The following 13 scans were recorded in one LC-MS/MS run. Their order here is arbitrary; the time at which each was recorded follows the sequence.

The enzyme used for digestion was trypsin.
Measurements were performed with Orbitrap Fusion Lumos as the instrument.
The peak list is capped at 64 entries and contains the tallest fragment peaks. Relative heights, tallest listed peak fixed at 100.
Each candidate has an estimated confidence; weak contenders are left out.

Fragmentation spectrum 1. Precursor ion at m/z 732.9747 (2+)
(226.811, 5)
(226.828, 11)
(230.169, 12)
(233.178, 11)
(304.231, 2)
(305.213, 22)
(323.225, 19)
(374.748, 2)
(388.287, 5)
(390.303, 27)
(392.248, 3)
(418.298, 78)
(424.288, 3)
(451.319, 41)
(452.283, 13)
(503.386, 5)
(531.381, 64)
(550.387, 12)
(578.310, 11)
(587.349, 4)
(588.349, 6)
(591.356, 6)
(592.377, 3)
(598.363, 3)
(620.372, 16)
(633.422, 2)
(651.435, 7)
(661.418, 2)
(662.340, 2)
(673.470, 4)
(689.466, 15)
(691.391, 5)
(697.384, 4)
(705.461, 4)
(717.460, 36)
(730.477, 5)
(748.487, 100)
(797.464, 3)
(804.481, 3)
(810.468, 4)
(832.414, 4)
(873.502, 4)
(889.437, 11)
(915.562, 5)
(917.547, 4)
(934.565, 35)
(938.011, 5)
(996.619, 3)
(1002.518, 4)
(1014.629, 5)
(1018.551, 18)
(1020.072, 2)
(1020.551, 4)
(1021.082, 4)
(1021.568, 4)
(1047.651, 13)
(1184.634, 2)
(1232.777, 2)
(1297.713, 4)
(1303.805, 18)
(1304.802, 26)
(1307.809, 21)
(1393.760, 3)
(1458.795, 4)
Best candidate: [+304.2071]-IIWPTVK[+304.2071] [confident]
Interpreted peaks: 451.319 y1; 550.387 y2; 651.435 y3; 748.487 y4; 374.748 y4++; 934.565 y5; 1047.651 y6; 418.298 b1; 531.381 b2; 717.460 b3; 915.562 b5; 1014.629 b6; 633.422 y3-H2O; 730.477 y4-H2O; 917.547 y5-NH3; 996.619 b6-H2O; 390.303 a1; 503.386 a2; 689.466 a3; 305.213 cleaved tag
RT (min): 82.4

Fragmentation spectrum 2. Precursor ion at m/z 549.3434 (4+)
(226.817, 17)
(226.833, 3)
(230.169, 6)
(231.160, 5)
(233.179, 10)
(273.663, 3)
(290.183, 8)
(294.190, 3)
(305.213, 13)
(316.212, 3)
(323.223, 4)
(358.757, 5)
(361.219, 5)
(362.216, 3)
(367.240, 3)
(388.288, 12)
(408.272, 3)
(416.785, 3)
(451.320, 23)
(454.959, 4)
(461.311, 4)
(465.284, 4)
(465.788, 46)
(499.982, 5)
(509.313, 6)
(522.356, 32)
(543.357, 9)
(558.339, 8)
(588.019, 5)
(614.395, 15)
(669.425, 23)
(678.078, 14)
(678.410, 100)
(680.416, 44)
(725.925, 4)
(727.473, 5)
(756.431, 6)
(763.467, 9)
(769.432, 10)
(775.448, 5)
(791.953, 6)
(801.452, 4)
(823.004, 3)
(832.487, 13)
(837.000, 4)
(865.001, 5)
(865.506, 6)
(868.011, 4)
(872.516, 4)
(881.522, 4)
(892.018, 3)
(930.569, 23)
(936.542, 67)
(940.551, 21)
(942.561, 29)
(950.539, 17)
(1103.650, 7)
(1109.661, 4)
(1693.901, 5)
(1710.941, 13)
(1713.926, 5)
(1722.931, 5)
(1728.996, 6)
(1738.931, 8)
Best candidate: [+304.2071]-RVALADK[+304.2071]YFAK[+304.2071] [confident]
Interpreted peaks: 451.320 y1; 522.356 y2; 669.425 y3; 832.487 y4; 725.925 y7++; 461.311 b1; 231.160 b1++; 316.212 b3++; 408.272 b5++; 930.569 b6; 465.788 b6++; 454.959 b7+++; 763.467 b8++; 509.313 b8+++; 837.000 b9++; 558.339 b9+++; 872.516 b10++; 543.357 b2-NH3; 614.395 b3-NH3; 727.473 b4-NH3; 305.213 cleaved tag
RT (min): 63.1

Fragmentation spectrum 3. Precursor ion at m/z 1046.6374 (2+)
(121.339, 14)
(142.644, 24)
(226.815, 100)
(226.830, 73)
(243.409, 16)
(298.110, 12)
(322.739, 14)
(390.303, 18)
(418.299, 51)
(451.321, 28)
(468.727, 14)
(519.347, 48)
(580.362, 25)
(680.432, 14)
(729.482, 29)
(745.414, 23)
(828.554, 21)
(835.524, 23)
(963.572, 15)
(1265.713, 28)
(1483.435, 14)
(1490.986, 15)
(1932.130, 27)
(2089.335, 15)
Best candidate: [+304.2071]-ITPIVGMLQGVVEK[+304.2071] [confident]
Interpreted peaks: 451.321 y1; 580.362 y2; 835.524 y5; 963.572 y6; 418.299 b1; 519.347 b2; 729.482 b4; 828.554 b5; 390.303 a1
RT (min): 91.6

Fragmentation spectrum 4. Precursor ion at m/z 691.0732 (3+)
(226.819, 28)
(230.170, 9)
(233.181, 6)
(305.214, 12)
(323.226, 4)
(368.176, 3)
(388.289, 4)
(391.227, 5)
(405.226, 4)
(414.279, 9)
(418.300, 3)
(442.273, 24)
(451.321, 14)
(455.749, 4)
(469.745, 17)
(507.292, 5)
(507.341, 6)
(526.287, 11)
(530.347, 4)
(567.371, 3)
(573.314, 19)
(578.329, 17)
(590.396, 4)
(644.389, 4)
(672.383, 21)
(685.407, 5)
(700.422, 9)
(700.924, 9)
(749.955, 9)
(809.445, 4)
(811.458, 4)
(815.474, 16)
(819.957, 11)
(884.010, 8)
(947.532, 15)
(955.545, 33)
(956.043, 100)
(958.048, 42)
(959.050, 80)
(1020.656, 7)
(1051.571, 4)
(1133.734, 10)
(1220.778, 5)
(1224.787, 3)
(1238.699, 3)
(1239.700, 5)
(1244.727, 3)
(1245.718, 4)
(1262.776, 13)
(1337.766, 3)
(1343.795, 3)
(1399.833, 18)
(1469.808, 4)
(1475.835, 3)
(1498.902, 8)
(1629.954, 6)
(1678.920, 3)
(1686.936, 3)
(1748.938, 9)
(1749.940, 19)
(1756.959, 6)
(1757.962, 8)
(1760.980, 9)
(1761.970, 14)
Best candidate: [+304.2071]-HMVHELVSNLRK[+304.2071] [confident]
Interpreted peaks: 451.321 y1; 1020.656 y6; 1133.734 y7; 567.371 y7++; 1262.776 y8; 1399.833 y9; 700.422 y9++; 1498.902 y10; 749.955 y10++; 1629.954 y11; 815.474 y11++; 442.273 b1; 573.314 b2; 672.383 b3; 809.445 b4; 405.226 b4++; 469.745 b5++; 1051.571 b6; 526.287 b6++; 590.396 y2-NH3; 414.279 a1; 644.389 a3; 685.407 p-NH3+++; 368.176 MVH internal; 305.214 cleaved tag; 700.924 y9++ iso1
RT (min): 56.8

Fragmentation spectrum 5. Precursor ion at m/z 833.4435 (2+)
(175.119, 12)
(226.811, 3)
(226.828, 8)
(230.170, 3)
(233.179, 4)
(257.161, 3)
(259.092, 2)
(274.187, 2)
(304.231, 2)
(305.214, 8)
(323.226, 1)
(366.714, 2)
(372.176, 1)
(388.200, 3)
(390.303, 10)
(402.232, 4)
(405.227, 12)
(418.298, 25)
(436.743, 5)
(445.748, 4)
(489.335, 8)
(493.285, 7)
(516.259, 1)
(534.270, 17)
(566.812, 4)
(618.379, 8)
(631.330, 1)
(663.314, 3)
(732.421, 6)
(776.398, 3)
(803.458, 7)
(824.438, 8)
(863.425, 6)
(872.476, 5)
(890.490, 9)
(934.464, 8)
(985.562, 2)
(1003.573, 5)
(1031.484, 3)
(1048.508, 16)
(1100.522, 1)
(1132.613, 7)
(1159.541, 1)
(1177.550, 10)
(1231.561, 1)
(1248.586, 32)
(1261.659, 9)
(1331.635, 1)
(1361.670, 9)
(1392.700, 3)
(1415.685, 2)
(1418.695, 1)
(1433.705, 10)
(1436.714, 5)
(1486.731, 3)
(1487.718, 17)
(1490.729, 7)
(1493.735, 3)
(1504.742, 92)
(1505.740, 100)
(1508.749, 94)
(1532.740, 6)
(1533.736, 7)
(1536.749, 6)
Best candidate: [+304.2071]-LAENASLEEMVR [confident]
Interpreted peaks: 175.119 y1; 274.187 y2; 405.227 y3; 534.270 y4; 663.314 y5; 776.398 y6; 863.425 y7; 934.464 y8; 1048.508 y9; 1177.550 y10; 1248.586 y11; 418.298 b1; 489.335 b2; 618.379 b3; 732.421 b4; 803.458 b5; 890.490 b6; 1003.573 b7; 1132.613 b8; 1261.659 b9; 1392.700 b10; 257.161 y2-NH3; 388.200 y3-NH3; 516.259 y4-H2O; 1031.484 y9-NH3; 1159.541 y10-H2O; 1231.561 y11-NH3; 872.476 b6-H2O; 985.562 b7-H2O; 390.303 a1; 824.438 p-H2O++; 372.176 LEE internal; 305.214 cleaved tag
RT (min): 69.1

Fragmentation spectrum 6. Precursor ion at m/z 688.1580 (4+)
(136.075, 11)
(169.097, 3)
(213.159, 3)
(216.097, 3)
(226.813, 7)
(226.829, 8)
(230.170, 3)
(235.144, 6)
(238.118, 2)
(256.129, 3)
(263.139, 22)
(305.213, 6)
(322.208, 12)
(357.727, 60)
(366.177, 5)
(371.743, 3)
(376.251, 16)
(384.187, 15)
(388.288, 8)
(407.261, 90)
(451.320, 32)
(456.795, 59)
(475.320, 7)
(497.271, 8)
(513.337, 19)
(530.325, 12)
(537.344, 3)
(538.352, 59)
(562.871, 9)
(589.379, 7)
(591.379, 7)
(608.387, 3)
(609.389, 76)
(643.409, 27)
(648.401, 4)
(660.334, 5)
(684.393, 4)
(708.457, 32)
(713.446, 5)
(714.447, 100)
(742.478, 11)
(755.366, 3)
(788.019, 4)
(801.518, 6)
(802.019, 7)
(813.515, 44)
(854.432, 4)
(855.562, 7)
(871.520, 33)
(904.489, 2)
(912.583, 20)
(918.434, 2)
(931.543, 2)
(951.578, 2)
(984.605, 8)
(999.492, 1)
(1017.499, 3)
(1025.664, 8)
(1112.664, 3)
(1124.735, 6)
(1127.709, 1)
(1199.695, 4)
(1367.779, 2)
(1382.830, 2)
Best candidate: [+304.2071]-APGLAVVLVGSNPASQIYVASK[+304.2071] [confident]
Interpreted peaks: 451.320 y1; 538.352 y2; 609.389 y3; 708.457 y4; 871.520 y5; 984.605 y6; 1112.664 y7; 1199.695 y8; 1367.779 y10; 684.393 y10++; 376.251 b1; 530.325 b3; 643.409 b4; 714.447 b5; 813.515 b6; 912.583 b7; 1025.664 b8; 1124.735 b9; 1382.830 b12; 591.379 y3-H2O; 169.097 PA internal; 213.159 VL internal; 216.097 SQ internal; 235.144 YV-CO internal; 238.118 PAS-H2O internal; 256.129 PAS internal; 263.139 YV internal; 384.187 PASQ internal; 497.271 PASQI internal; 660.334 PASQIY internal; 136.075 Y immonium; 305.213 cleaved tag
RT (min): 87.6

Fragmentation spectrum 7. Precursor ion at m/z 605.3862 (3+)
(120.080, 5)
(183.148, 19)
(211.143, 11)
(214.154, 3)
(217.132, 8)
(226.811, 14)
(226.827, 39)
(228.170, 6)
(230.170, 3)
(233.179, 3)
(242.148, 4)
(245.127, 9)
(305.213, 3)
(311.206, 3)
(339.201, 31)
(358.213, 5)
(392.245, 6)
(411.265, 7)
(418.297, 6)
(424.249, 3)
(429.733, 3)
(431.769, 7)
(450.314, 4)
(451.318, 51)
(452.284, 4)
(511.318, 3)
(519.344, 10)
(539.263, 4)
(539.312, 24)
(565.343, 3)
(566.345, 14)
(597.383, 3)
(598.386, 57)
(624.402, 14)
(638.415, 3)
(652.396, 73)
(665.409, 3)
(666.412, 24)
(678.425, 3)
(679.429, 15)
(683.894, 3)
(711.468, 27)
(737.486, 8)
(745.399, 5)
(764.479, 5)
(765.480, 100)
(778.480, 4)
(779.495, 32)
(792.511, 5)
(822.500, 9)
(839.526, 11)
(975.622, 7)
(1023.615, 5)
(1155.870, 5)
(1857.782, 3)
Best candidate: [+304.2071]-SFLLPIQLFK[+304.2071] [confident]
Interpreted peaks: 451.318 y1; 598.386 y2; 711.468 y3; 839.526 y4; 638.415 y8++; 392.245 b1; 539.312 b2; 652.396 b3; 765.480 b4; 975.622 b6; 822.500 y4-NH3; 511.318 a2; 624.402 a3; 737.486 a4; 183.148 LP-CO internal; 211.143 LP internal; 214.154 IQ-CO internal; 242.148 IQ internal; 339.201 PIQ internal; 452.284 LPIQ internal; 120.080 F immonium; 305.213 cleaved tag
RT (min): 95.5

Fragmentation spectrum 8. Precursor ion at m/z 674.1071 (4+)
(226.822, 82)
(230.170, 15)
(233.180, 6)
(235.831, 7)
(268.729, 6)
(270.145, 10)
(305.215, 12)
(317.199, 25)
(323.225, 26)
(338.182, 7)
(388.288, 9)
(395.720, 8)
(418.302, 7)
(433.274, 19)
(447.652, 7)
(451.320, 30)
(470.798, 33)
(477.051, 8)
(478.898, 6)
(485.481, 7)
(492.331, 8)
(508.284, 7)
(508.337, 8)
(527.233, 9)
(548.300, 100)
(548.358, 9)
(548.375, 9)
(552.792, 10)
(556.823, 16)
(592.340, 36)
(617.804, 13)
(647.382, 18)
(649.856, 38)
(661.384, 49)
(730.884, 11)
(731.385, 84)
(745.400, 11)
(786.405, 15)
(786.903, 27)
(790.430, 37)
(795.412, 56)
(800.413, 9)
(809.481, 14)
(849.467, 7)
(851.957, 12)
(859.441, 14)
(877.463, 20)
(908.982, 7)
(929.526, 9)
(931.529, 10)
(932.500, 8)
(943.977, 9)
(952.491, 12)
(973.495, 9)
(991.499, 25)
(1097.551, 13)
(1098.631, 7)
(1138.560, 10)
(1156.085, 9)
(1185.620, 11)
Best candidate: [+304.2071]-QDIESNLQYDAGDK[+304.2071]GIYR [confident]
Interpreted peaks: 338.182 y2; 508.284 y4; 470.798 y5++; 556.823 y7++; 592.340 y8++; 649.856 y9++; 731.385 y10++; 795.412 y11++; 851.957 y12++; 908.982 y13++; 952.491 y14++; 433.274 b1; 548.300 b2; 661.384 b3; 790.430 b4; 877.463 b5; 991.499 b6; 786.405 y11-H2O++; 786.903 y11-NH3++; 943.977 y14-NH3++; 859.441 b5-H2O; 973.495 b6-H2O; 849.467 a5; 305.215 cleaved tag
RT (min): 62.2

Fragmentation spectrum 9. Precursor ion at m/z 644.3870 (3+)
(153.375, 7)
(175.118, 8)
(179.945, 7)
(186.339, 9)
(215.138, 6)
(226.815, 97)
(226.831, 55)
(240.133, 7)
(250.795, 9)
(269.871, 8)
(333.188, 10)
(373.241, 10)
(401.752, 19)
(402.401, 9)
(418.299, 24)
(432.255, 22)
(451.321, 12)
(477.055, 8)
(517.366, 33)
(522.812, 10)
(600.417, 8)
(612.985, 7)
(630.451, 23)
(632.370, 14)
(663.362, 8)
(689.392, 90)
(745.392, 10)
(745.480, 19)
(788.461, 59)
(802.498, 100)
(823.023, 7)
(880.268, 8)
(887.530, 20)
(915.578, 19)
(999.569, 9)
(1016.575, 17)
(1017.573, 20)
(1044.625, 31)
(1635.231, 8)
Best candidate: [+304.2071]-LVLDGIEVVGSLVGTR [confident]
Interpreted peaks: 175.118 y1; 333.188 y3; 432.255 y4; 632.370 y6; 689.392 y7; 788.461 y8; 887.530 y9; 1016.575 y10; 418.299 b1; 517.366 b2; 630.451 b3; 745.480 b4; 802.498 b5; 915.578 b6; 1044.625 b7; 1017.573 y10 iso1
RT (min): 97.0

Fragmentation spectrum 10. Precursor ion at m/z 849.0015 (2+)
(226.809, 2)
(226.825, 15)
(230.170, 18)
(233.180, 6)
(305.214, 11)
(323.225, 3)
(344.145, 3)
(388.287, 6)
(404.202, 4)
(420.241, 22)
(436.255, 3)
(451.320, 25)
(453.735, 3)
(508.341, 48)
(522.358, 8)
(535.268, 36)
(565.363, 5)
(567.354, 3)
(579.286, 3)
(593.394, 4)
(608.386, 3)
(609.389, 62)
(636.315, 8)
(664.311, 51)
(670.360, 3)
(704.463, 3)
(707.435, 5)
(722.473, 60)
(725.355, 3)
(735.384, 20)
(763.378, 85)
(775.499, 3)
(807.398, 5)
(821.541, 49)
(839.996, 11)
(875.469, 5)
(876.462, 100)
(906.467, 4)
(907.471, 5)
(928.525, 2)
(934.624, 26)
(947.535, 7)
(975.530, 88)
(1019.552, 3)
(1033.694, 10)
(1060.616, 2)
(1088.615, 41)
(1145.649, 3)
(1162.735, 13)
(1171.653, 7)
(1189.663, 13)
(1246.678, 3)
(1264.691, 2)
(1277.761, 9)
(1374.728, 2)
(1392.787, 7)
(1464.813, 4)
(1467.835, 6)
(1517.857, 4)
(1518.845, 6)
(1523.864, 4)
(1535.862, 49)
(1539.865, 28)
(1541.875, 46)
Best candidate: [+304.2071]-DDEVIVLTGK[+304.2071] [confident]
Interpreted peaks: 451.320 y1; 508.341 y2; 609.389 y3; 722.473 y4; 821.541 y5; 934.624 y6; 1033.694 y7; 1162.735 y8; 1277.761 y9; 420.241 b1; 535.268 b2; 664.311 b3; 763.378 b4; 876.462 b5; 975.530 b6; 1088.615 b7; 1189.663 b8; 1246.678 b9; 704.463 y4-H2O; 1171.653 b8-H2O; 636.315 a3; 735.384 a4; 947.535 a6; 1060.616 a7; 839.996 p-H2O++; 344.145 DEV internal; 305.214 cleaved tag
RT (min): 70.6

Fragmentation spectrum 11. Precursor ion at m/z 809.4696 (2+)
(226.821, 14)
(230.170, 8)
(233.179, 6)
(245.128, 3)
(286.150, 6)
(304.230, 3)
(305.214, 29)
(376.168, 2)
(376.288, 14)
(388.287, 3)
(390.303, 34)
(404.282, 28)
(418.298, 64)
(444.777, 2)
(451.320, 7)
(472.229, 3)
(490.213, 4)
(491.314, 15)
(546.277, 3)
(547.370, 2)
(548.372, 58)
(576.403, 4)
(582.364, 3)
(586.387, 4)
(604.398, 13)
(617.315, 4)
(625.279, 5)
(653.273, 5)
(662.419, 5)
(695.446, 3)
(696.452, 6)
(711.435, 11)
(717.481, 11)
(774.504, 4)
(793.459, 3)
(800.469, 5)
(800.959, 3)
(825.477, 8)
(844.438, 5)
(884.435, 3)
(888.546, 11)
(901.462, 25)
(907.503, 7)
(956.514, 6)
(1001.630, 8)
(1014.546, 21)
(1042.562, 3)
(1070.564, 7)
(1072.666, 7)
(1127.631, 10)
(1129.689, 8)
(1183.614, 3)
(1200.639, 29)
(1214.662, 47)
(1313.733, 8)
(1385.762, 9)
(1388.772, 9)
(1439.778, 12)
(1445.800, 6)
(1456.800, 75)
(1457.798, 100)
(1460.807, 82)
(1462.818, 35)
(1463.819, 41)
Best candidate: [+304.2071]-VSILGGGLAGWQR [confident]
Interpreted peaks: 546.277 y4; 617.315 y5; 844.438 y8; 901.462 y9; 1014.546 y10; 1127.631 y11; 1214.662 y12; 404.282 b1; 491.314 b2; 604.398 b3; 717.481 b4; 774.504 b5; 888.546 b7; 1001.630 b8; 1072.666 b9; 1129.689 b10; 286.150 y2-NH3; 472.229 y3-NH3; 884.435 y9-NH3; 586.387 b3-H2O; 376.288 a1; 576.403 a3; 800.469 p-H2O++; 800.959 p-NH3++; 305.214 cleaved tag
RT (min): 82.2

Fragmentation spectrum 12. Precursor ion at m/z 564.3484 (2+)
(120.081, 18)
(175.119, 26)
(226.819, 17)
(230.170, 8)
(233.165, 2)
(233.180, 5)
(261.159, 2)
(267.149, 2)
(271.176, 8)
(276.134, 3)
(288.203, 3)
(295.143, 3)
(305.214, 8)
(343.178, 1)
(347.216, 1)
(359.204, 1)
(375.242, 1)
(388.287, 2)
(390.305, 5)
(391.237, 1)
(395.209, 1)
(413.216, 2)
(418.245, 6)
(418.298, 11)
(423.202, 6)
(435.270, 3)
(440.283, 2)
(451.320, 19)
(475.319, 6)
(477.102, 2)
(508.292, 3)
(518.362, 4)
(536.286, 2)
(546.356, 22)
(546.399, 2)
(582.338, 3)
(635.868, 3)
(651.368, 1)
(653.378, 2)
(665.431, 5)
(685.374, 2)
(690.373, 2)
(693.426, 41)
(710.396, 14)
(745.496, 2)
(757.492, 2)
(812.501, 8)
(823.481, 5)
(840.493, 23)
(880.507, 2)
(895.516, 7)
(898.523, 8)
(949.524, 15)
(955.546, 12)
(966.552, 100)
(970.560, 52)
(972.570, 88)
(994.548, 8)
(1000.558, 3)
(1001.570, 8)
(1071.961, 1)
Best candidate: [+304.2071]-LGAFFIR [confident]
Interpreted peaks: 175.119 y1; 288.203 y2; 435.270 y3; 582.338 y4; 653.378 y5; 710.396 y6; 418.298 b1; 475.319 b2; 546.356 b3; 693.426 b4; 840.493 b5; 271.176 y2-NH3; 418.245 y3-NH3; 390.305 a1; 518.362 a3; 665.431 a4; 812.501 a5; 276.134 GAF internal; 423.202 GAFF internal; 120.081 F immonium; 305.214 cleaved tag
RT (min): 84.5

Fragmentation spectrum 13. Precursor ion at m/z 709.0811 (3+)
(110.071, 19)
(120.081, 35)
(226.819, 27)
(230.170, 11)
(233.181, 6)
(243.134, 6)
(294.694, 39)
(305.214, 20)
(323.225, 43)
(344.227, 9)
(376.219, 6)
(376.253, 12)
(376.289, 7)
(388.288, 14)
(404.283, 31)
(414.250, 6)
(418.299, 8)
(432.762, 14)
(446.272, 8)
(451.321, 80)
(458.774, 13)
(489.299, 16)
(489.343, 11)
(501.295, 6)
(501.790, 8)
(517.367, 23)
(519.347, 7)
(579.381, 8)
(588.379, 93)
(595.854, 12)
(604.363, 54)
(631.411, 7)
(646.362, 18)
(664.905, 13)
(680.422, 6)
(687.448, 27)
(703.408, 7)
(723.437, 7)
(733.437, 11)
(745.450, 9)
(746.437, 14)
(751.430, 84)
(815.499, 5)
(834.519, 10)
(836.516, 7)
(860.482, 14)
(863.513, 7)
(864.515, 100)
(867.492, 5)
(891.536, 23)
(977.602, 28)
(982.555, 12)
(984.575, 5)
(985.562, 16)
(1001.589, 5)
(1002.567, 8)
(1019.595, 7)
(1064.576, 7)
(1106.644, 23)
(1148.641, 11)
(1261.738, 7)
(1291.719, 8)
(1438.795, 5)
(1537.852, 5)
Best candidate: [+304.2071]-ALDFLLEQGFVHK[+304.2071] [confident]
Interpreted peaks: 451.321 y1; 588.379 y2; 294.694 y2++; 687.448 y3; 344.227 y3++; 834.519 y4; 891.536 y5; 446.272 y5++; 1019.595 y6; 1148.641 y7; 376.253 b1; 604.363 b3; 751.430 b4; 864.515 b5; 977.602 b6; 1106.644 b7; 1291.719 b9; 1438.795 b10; 1537.852 b11; 1002.567 y6-NH3; 501.790 y6-NH3++; 723.437 a4; 836.516 a5; 703.408 p-NH3+++; 243.134 LE internal; 110.071 H immonium; 120.081 F immonium; 305.214 cleaved tag
RT (min): 89.5